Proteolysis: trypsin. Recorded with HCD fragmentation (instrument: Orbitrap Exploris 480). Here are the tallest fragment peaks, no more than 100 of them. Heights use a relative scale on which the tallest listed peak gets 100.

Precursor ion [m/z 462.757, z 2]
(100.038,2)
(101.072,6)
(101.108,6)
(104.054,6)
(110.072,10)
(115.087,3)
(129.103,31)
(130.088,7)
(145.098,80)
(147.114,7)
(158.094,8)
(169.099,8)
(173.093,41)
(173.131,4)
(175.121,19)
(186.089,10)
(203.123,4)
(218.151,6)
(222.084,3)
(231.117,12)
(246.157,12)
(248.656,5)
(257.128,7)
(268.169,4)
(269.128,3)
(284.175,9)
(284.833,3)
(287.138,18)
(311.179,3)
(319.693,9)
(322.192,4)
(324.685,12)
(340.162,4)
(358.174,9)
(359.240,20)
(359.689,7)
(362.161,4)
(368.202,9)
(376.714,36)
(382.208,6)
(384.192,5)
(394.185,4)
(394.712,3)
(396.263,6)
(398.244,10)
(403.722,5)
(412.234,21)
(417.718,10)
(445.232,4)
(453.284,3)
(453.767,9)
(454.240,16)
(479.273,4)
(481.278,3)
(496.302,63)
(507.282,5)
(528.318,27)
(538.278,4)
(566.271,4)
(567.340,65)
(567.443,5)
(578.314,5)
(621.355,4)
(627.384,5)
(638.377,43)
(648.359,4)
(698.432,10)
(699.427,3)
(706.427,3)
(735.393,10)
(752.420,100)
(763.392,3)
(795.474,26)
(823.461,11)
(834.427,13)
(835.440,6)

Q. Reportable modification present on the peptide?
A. No reportable modification.

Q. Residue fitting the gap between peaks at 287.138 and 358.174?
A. Difference 71.036, in line with alanine (A) (residue mass 71.037).

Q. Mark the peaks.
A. 175.121: y1; 246.157: y2; 359.240: y3; 496.302: y4; 248.656: y4++; 567.340: y5; 284.175: y5++; 638.377: y6; 319.693: y6++; 752.420: y7; 376.714: y7++; 823.461: y8; 412.234: y8++; 173.093: b2; 287.138: b3; 358.174: b4; 566.271: b6; 158.094: y1-NH3; 479.273: y4-NH3; 621.355: y6-NH3; 311.179: y6-NH3++; 735.393: y7-NH3; 368.202: y7-NH3++; 403.722: y8-NH3++; 269.128: b3-H2O; 340.162: b4-H2O; 145.098: a2; 538.278: a6; 454.240: p-NH3++; 186.089: internal-AN; 257.128: internal-ANA; 322.192: internal-AHL; 394.185: internal-NAAH; 110.072: Imm-H

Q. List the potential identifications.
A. TANAAHLAR
Reliability: very high
Other possibilities: none
Probable second peptide in the scan: KPAVPAAAAK [z=2] - 147.114: y1; 218.151: y2; 396.263: b4; 528.318: y6; 627.384: y7; 706.427: b8; 795.474: y9